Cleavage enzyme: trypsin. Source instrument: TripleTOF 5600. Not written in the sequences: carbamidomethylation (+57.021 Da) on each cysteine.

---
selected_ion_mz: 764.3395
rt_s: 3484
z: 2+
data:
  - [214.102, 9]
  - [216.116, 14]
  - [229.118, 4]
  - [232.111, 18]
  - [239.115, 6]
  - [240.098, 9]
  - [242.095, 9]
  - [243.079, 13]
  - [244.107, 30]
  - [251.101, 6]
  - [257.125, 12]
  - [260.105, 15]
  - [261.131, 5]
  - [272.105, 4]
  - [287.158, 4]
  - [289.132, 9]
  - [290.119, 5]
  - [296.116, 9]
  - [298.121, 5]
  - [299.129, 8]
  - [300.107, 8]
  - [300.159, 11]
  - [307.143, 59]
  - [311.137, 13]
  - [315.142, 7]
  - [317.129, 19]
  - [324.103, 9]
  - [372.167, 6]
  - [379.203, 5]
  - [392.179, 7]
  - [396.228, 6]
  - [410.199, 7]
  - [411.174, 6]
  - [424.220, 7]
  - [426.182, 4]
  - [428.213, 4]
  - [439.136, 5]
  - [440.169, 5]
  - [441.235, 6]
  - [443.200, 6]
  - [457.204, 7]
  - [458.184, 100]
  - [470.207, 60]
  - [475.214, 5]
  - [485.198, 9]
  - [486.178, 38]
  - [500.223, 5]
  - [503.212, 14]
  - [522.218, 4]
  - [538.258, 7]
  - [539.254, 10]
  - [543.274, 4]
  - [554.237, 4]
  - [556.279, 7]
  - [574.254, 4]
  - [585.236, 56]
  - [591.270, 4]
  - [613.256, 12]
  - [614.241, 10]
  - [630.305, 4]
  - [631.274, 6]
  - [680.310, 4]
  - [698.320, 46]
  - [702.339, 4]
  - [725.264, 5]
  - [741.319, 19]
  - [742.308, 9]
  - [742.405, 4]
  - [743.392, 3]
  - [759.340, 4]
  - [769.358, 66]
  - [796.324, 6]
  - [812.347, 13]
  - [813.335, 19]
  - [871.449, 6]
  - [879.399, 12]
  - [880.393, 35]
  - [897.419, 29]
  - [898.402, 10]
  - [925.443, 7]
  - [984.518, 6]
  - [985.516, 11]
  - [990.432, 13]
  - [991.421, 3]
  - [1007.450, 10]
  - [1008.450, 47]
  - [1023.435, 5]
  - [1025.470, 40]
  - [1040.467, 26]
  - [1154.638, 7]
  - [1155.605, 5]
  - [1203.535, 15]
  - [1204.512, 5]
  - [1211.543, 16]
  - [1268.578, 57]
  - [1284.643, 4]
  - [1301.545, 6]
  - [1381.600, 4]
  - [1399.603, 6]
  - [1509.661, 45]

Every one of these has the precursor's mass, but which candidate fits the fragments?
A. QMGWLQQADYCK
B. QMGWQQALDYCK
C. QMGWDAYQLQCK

QMGWQQALDYCK, listed as B. The b and y ions that match come to 10 for A, 14 for B and 8 for C.

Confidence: high, 99%
Fragment ions:
769.358  y_6
470.207  y_3
307.143  y_2
1268.578  y_10
585.236  y_4
1008.450  y_8-NH3
698.320  y_5
1025.470  y_8
486.178  b_4-NH3
880.393  y_7-NH3
244.107  int. GW
897.419  y_7
1040.467  b_9-H2O
741.319  b_6-H2O
813.335  b_7-NH3
317.129  b_3
232.111  a_2
1211.543  y_9
260.105  b_2
1203.535  b_10-H2O
216.116  int. GW-CO
503.212  b_4
243.079  b_2-NH3
812.347  b_7-H2O
613.256  b_5-H2O
879.399  y_7-H2O
257.125  int. QQ
300.159  int. ALD
1007.450  y_8-H2O
614.241  b_5-NH3
485.198  b_4-H2O
289.132  a_3
742.308  b_6-NH3
242.095  b_2-H2O
324.103  int. YC
925.443  b_8-H2O
372.167  int. GWQ
1399.603  y_11
631.274  b_5
290.119  y_2-NH3
475.214  a_4
1204.512  b_10-NH3
428.213  int. QALD
1381.600  y_11-H2O
229.118  int. LD
680.310  y_5-H2O